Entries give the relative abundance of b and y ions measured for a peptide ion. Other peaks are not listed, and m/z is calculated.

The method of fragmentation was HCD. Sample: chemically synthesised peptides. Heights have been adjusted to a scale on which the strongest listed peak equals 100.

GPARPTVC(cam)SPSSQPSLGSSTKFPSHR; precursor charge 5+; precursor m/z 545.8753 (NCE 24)
155.081, 1% b2; 175.119, 2% y1; 226.119, 1% b3; 322.169, 1% y5++; 340.198, 5% b7++; 368.525, 1% y10+++; 382.220, 1% b4; 406.219, 3% y11+++; 420.213, 7% b8++; 436.741, 1% y7++
463.729, 15% b9++; 467.581, 49% y13+++; 480.257, 2% y8++; 496.263, 7% y4; 512.256, 4% b10++; 523.773, 7% y9++; 539.278, 6% y15+++; 552.283, 38% y10++; 555.772, 18% b11++; 568.288, 1% y16+++
580.320, 2% b6; 599.288, 11% b12++; 600.639, 10% y17+++; 608.825, 23% y11++; 629.650, 4% y18+++; 643.331, 5% y5; 652.341, 13% y12++; 663.317, 22% b13++; 679.389, 6% b7; 682.994, 2% y19+++
695.013, 1% b21+++; 700.868, 100% y13++; 755.359, 2% b15++; 776.386, 1% b23+++; 808.413, 2% y15++; 839.419, 4% b8; 840.412, 2% b17++; 851.929, 1% y16++; 900.455, 2% y17++; 926.451, 8% b9
927.444, 5% b19++

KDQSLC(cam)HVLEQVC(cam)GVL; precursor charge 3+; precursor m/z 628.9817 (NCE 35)
132.102, 46% y1; 230.114, 1% b4++; 231.170, 6% y2; 244.129, 7% b2; 372.188, 2% b3; 435.200, 13% b7++; 448.222, 2% y4; 484.735, 22% b8++; 541.277, 23% b9++; 572.304, 3% b5
605.798, 55% b10++; 669.827, 100% b11++; 719.361, 30% b12++; 732.334, 4% b6; 757.379, 2% y13++; 799.377, 5% b13++; 827.887, 14% b14++; 869.393, 8% b7; 968.462, 12% b8; 1081.546, 7% b9
1210.589, 6% b10; 1338.647, 2% b11

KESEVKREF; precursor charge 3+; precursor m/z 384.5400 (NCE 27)
166.086, 14% y1; 339.700, 75% y5++; 447.738, 40% y7++; 451.230, 35% y3; 474.219, 13% b4; 512.259, 100% y8++; 579.325, 46% y4

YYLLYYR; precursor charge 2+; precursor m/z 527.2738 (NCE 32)
175.119, 9% y1; 327.134, 36% b2; 338.182, 6% y2; 364.211, 1% y5++; 440.218, 6% b3; 501.246, 27% y3; 553.302, 1% b4; 614.330, 47% y4; 727.414, 100% y5; 890.477, 20% y6

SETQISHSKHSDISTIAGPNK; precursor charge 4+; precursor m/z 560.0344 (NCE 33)
131.081, 5% y2++; 147.113, 16% y1; 217.082, 34% b2; 261.156, 6% y2; 358.208, 24% y3; 415.230, 52% y4; 486.267, 100% y5; 559.272, 6% b5; 599.351, 21% y6; 669.308, 7% b12++
674.352, 17% y19+++; 700.399, 8% y7; 725.850, 12% b13++; 769.366, 11% b14++; 787.431, 11% y8; 819.890, 27% b15++; 839.929, 8% y16++; 876.432, 7% b16++; 896.471, 6% y17++

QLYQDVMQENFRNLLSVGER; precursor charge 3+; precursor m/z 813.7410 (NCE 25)
175.119, 9% y1; 181.095, 6% y3++; 242.150, 41% b2; 405.213, 20% b3; 522.301, 5% y9++; 533.272, 6% b4; 547.283, 10% y5; 595.836, 7% y10++; 652.857, 8% y11++; 660.367, 8% y6
717.378, 22% y12++; 747.367, 8% b6; 781.408, 43% y13++; 846.928, 99% y14++; 896.462, 41% y15++; 953.976, 69% y16++; 1018.005, 53% y17++; 1099.537, 100% y18++; 1156.079, 11% y19++

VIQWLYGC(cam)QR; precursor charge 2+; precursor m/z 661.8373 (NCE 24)
175.119, 8% y1; 213.160, 41% b2; 341.218, 52% b3; 342.150, 3% y5++; 398.692, 3% y6++; 463.208, 6% y3; 491.732, 2% y7++; 520.230, 57% y4; 527.298, 25% b4; 555.761, 41% y8++
612.303, 6% y9++; 640.382, 16% b5; 683.293, 100% y5; 796.377, 57% y6; 803.445, 7% b6; 982.456, 90% y7; 1110.515, 44% y8; 1223.599, 2% y9

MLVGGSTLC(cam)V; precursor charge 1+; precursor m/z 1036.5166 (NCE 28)
245.132, 32% b2; 278.117, 100% y2; 344.200, 17% b3; 391.201, 25% y3; 401.222, 8% b4; 458.243, 26% b5; 492.249, 12% y4; 545.275, 21% b6; 579.281, 9% y5; 636.302, 8% y6
646.323, 47% b7; 693.324, 44% y7; 759.407, 42% b8; 792.392, 43% y8; 905.476, 4% y9; 919.438, 18% b9